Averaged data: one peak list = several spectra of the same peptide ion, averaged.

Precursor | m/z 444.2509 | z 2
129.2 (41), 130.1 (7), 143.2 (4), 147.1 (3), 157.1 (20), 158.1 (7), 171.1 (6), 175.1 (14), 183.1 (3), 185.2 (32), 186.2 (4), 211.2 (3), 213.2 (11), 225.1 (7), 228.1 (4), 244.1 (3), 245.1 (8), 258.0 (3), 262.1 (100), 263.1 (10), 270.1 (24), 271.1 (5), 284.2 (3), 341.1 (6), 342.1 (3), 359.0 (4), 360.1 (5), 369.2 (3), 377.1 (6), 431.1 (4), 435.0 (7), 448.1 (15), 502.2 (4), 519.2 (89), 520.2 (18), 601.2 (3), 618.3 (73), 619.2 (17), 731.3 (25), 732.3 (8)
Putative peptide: GVIVAADSR - very strong, 99%
Modified residues: none
Cleavages seen: 7 of 8
Peaks accounted for:
a2: 129.2
b2: 157.1
y1: 175.1
y2-H2O: 244.1
y2-NH3: 245.1
y2: 262.1
b3: 270.1
y3-NH3: 360.1
b4: 369.2
y3: 377.1
y4-NH3: 431.1
y4: 448.1
y5-NH3: 502.2
y5: 519.2
y5 M+1: 520.2
y6-NH3: 601.2
y6: 618.3
y6 M+1: 619.2
y7: 731.3
y7 M+1: 732.3

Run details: The biological material was derived from Zea mays. Fragmented using HCD. Fragment tolerance: 0.5 m/z.